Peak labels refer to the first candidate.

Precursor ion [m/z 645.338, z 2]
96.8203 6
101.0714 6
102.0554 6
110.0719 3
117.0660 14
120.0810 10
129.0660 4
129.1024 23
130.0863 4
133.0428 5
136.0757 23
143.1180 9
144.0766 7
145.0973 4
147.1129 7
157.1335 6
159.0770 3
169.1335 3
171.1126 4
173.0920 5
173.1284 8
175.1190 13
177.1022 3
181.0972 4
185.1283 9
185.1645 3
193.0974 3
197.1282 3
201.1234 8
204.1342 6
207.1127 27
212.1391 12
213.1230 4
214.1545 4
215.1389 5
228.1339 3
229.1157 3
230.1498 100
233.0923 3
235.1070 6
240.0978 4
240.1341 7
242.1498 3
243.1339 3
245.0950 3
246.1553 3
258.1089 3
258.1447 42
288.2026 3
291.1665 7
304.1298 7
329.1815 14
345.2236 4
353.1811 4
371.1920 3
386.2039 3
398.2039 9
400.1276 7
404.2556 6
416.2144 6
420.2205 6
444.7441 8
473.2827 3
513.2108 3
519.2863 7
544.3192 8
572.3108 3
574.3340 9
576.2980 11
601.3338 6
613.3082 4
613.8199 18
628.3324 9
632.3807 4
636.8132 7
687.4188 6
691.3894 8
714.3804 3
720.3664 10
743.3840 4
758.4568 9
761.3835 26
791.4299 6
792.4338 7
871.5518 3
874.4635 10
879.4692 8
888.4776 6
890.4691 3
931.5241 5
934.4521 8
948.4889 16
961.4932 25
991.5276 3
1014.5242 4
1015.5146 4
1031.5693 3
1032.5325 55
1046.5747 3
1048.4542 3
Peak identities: y1+ +K 147.1129, y2+ +G 204.1342, y3+ +S 291.1665, y6+ +GDL 576.2980, y8+ +NA 761.3835, y9+ +L 874.4635, y10+ +S 961.4932, y11+ +A 1032.5325, b2+ +(cam)-SL 258.1447, b3+ +A 329.1815, b4+ +S 416.2144, b7+ +LNA 714.3804, y1-H2O+ 129.1024, y1-NH3+ 130.0863, y11-H2O+ 1014.5242, y11-NH3+ 1015.5146, b2-H2O+ 240.1341, b4-H2O+ 398.2039, a1+ 117.0660, a2+ 230.1498, internal AG-CO 101.0714, internal AG 129.0660, internal LA-CO 157.1335, internal AS 159.0770, internal SL-CO 173.1284, internal LA 185.1283, internal SL 201.1234, internal LN 228.1339, internal ASLN 386.2039
Matches:
1. (cam)-SLASLNAGDLSGK (tentative, 45%)

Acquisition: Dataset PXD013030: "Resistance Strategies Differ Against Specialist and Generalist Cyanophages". Recorded for this sample: organism: Synechococcus; treatment: uninfected. Protein cleavage by trypsin. The instrument was Q Exactive, and the fragmentation method was HCD.